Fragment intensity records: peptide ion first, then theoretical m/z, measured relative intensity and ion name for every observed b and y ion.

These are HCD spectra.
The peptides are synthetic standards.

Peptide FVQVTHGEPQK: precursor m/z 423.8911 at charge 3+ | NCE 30
147.113 : 48 [y_1]
247.144 : 35 [b_2]
275.171 : 6 [y_2]
348.177 : 27 [y_6^2]
372.224 : 54 [y_3]
375.203 : 8 [b_3]
398.701 : 36 [y_7^2]
448.235 : 41 [y_8^2]
449.725 : 11 [b_8^2]
501.267 : 14 [y_4]
512.265 : 100 [y_9^2]
558.288 : 43 [y_5]
561.799 : 90 [y_10^2]
695.347 : 30 [y_6]
796.395 : 44 [y_7]
895.463 : 20 [y_8]

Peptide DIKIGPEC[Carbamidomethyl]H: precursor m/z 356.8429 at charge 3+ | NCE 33
156.077 : 100 [y_1]
229.118 : 4 [b_2]
271.605 : 18 [y_4^2]
300.116 : 2 [y_5^2]
316.107 : 27 [y_2]
356.658 : 1 [y_6^2]
357.213 : 7 [b_3]
420.705 : 12 [y_7^2]
445.150 : 12 [y_3]
470.297 : 2 [b_4]
527.319 : 6 [b_5]
542.203 : 11 [y_4]
599.224 : 32 [y_5]
712.308 : 9 [y_6]

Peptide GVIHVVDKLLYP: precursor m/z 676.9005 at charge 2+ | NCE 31
116.071 : 92 [y_1]
157.097 : 5 [b_2]
279.134 : 71 [y_2]
407.240 : 31 [b_4]
481.295 : 21 [b_9^2]
506.309 : 50 [b_5]
537.837 : 18 [b_10^2]
542.313 : 10 [y_9^2]
605.377 : 100 [b_6]
619.369 : 22 [b_11^2]
720.404 : 21 [b_7]
848.499 : 27 [b_8]
961.583 : 25 [b_9]
1074.667 : 32 [b_10]
1237.730 : 11 [b_11]

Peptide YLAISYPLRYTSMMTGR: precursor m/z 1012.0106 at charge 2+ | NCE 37
175.119 : 26 [y_1]
232.140 : 7 [y_2]
277.155 : 100 [b_2]
333.188 : 4 [y_3]
348.192 : 59 [b_3]
461.276 : 3 [b_4]
464.229 : 5 [y_4]
595.269 : 4 [y_5]
656.829 : 9 [y_11^2]
682.301 : 7 [y_6]
711.371 : 2 [b_6]
738.360 : 7 [y_12^2]
783.349 : 10 [y_7]
838.418 : 2 [y_14^2]
873.937 : 5 [y_15^2]
946.412 : 18 [y_8]
1077.609 : 2 [b_9]
1312.650 : 2 [y_11]
1341.720 : 2 [b_11]
1559.793 : 3 [b_13]
1562.745 : 2 [y_13]
1848.902 : 2 [b_16]

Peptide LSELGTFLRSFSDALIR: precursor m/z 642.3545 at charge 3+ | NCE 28
175.119 : 10 [y_1]
201.123 : 24 [b_2]
330.166 : 16 [b_3]
443.250 : 5 [b_4]
472.324 : 7 [y_4]
500.271 : 5 [b_5]
589.338 : 8 [y_10^2]
662.872 : 6 [y_11^2]
713.396 : 17 [y_12^2]
741.907 : 100 [y_13^2]
798.449 : 46 [y_14^2]
862.970 : 65 [y_15^2]
906.486 : 69 [y_16^2]

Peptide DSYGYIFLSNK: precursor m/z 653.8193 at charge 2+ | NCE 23
147.113 : 4 [y_1]
203.066 : 18 [b_2]
261.156 : 12 [y_2]
348.188 : 39 [y_3]
366.130 : 8 [b_3]
423.151 : 28 [b_4]
442.747 : 2 [y_7^2]
461.272 : 24 [y_4]
552.790 : 60 [y_9^2]
586.214 : 23 [b_5]
596.306 : 2 [y_10^2]
608.340 : 65 [y_5]
699.298 : 13 [b_6]
721.424 : 71 [y_6]
846.367 : 6 [b_7]
884.488 : 38 [y_7]
941.509 : 100 [y_8]
959.451 : 6 [b_8]
1046.483 : 3 [b_9]
1104.572 : 24 [y_9]

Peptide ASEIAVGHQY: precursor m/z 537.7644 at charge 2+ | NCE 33
159.076 : 27 [b_2]
182.081 : 4 [y_1]
288.119 : 55 [b_3]
302.148 : 1 [y_5^2]
310.140 : 22 [y_2]
337.666 : 3 [y_6^2]
383.198 : 9 [b_8^2]
401.203 : 18 [b_4]
447.199 : 34 [y_3]
472.240 : 7 [b_5]
504.220 : 70 [y_4]
571.309 : 1 [b_6]
603.289 : 52 [y_5]
628.330 : 1 [b_7]
674.326 : 100 [y_6]
765.389 : 1 [b_8]
787.410 : 32 [y_7]
893.448 : 1 [b_9]
916.452 : 9 [y_8]
1003.484 : 3 [y_9]

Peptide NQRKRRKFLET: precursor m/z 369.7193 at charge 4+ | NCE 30
120.066 : 36 [y_1]
323.206 : 5 [b_7^3]
372.228 : 12 [b_8^3]
409.923 : 29 [b_9^3]
420.257 : 3 [b_6^2]
452.937 : 100 [b_10^3]
557.839 : 7 [b_8^2]
614.381 : 3 [b_9^2]

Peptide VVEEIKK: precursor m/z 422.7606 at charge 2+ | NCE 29
147.113 : 44 [y_1]
199.144 : 33 [b_2]
275.208 : 30 [y_2]
388.292 : 20 [y_3]
517.334 : 7 [y_4]
646.377 : 100 [y_5]
745.445 : 54 [y_6]

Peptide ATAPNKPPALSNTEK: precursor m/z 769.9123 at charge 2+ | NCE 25
147.113 : 5 [y_1]
276.155 : 4 [y_2]
377.203 : 2 [y_3]
455.225 : 2 [b_5]
491.246 : 2 [y_4]
578.278 : 6 [y_5]
583.320 : 14 [b_6]
648.351 : 100 [y_12^2]
683.870 : 35 [y_13^2]
691.362 : 2 [y_6]
696.859 : 2 [b_14^2]
734.394 : 2 [y_14^2]
762.399 : 2 [y_7]
848.462 : 2 [b_9]
859.452 : 5 [y_8]
956.505 : 95 [y_9]
961.547 : 5 [b_10]
1084.600 : 4 [y_10]
1263.669 : 2 [b_13]
1295.695 : 8 [y_12]
1392.712 : 6 [b_14]

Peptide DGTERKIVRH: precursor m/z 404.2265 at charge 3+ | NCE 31
156.077 : 23 [y_1]
173.056 : 17 [b_2]
206.127 : 2 [y_3^2]
262.669 : 9 [y_4^2]
274.103 : 3 [b_3]
280.127 : 1 [b_5^2]
312.178 : 8 [y_2]
326.716 : 2 [y_5^2]
344.175 : 1 [b_6^2]
400.717 : 3 [b_7^2]
403.146 : 1 [b_4]
404.767 : 26 [y_6^2]
411.246 : 46 [y_3]
469.288 : 37 [y_7^2]
519.812 : 70 [y_8^2]
524.330 : 15 [y_4]
528.301 : 17 [b_9^2]
548.323 : 100 [y_9^2]
559.247 : 2 [b_5]
652.425 : 4 [y_5]
687.342 : 7 [b_6]
899.495 : 1 [b_8]

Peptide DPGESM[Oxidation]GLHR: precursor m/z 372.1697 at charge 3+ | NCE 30
156.593 : 14 [y_2^2]
175.119 : 58 [y_1]
213.087 : 14 [b_2]
241.645 : 11 [y_4^2]
270.108 : 6 [b_3]
312.178 : 84 [y_2]
315.163 : 21 [y_5^2]
358.679 : 40 [y_6^2]
399.151 : 2 [b_4]
423.200 : 3 [y_7^2]
425.262 : 16 [y_3]
451.711 : 21 [y_8^2]
482.283 : 100 [y_4]
486.183 : 3 [b_5]
629.319 : 11 [y_5]
716.351 : 20 [y_6]
902.415 : 2 [y_8]

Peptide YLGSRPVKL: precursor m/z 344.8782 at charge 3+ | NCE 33
132.102 : 44 [y_1]
228.663 : 1 [y_4^2]
260.197 : 37 [y_2]
277.155 : 4 [b_2]
350.229 : 4 [y_6^2]
359.265 : 1 [y_3]
378.740 : 37 [y_7^2]
435.282 : 7 [y_8^2]
451.266 : 5 [b_8^2]
456.318 : 8 [y_4]
612.419 : 4 [y_5]
699.451 : 17 [y_6]
756.473 : 100 [y_7]